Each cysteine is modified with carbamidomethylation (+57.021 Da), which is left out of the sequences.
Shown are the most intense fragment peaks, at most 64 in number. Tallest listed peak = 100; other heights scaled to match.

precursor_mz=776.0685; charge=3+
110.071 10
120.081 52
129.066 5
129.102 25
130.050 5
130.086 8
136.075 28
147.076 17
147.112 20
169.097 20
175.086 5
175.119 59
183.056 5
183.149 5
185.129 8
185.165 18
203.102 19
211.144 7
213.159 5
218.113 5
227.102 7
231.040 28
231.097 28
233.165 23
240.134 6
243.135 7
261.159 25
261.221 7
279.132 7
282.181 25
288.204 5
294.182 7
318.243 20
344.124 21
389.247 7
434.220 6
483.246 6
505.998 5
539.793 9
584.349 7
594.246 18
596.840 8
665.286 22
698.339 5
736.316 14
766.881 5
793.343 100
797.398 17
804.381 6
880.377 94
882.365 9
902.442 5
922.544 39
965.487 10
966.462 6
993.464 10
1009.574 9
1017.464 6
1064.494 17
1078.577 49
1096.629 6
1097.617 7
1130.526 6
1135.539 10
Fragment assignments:
y1 175.119
y3 434.220
y4 594.246
y5 665.286
y6 736.316
y7 793.343
y8 880.377
y9 993.464
y10 1064.494
y11 1135.539
b2 231.097
b7 698.339
b8 797.398
b10 965.487
b11 1078.577
a2 203.102
int. GA 129.066
int. PA 169.097
int. PL-CO 183.149
int. LA 185.129
int. PL 211.144
int. PLA 282.181
Suggested sequence: TEEGPLAVPALLAALSGAACCVR
Confidence in the match: confident
PTMs: only the fixed ones
Calculated mass: 2325.1821 Da
Intensity explained: 52%
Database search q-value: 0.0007
Protein match: DNA-directed RNA polymerase III subunit RPC5 (LOC118264291, A0A2H1VIS8)
Taxon: Spodoptera frugiperda
Observed mass: 2325.184 Da
Order not fixed by the main ion series: T1-E2, E3-A7, P9-A10, C21-V22

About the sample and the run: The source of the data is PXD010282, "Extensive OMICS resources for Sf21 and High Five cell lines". The study covers Spodoptera frugiperda and Trichoplusia ni. Conditions of this sample: strain: Sf21; material: cells; extract: tryptic peptides, high pH reversed-phase prefractionated; method: MaxQuant Andromeda peak list, HCD FTMS. enzyme=trypsin. Fragment m/z values are singly charged equivalents where a charge could be assigned, and as recorded otherwise.